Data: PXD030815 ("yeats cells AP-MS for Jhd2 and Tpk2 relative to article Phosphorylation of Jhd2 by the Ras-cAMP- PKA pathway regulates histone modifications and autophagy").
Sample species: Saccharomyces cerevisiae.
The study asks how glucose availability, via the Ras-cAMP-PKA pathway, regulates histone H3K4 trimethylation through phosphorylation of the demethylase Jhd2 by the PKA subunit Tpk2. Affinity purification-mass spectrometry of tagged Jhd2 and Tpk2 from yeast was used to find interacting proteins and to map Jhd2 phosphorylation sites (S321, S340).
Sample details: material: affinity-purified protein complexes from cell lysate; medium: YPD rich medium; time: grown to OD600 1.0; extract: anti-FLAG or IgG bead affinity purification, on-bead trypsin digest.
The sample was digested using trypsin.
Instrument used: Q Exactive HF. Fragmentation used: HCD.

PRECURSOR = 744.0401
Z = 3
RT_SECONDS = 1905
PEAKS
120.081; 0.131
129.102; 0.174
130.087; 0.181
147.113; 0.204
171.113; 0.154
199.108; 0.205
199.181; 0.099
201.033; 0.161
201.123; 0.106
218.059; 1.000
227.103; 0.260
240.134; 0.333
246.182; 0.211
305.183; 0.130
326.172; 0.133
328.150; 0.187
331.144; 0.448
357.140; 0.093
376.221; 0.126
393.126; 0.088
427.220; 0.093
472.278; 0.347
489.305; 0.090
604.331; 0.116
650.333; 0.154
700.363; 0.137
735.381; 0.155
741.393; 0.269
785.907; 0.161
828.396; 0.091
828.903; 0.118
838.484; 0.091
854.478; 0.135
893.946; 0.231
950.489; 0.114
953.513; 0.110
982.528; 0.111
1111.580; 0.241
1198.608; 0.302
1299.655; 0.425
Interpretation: GC[+57.0215]IISETGITSEQIHDIASAK
ID confidence: 99%
Other contenders: none
Modified residues: carbamidomethylation on C2 | Calculated monoisotopic mass: 2229.0947 Da | Precursor mass error: +1.7 ppm | Matched intensity: 68% | Backbone bonds with an ion: 16 of 20 | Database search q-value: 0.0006 | Neutral mass: 2229.098 Da
Fragment annotation:
* 218.059 = b2
* 331.144 = b3
* 1299.655 = y12
* 472.278 = y5-NH3
* 1198.608 = y11
* 741.393 = y7
* 1111.580 = y10
* 893.946 = y17 2+
* 147.113 = y1
* 130.087 = y1-NH3
* 129.102 = y1-H2O
* 785.907 = y15 2+
* 735.381 = y14 2+
* 650.333 = y12 2+
* 171.113 = internal-GI
* 854.478 = y8
* 305.183 = y3
* 376.221 = y4
* 604.331 = y6
* 950.489 = y18 2+
* 982.528 = y9
* 201.123 = y2-NH3
* 489.305 = y5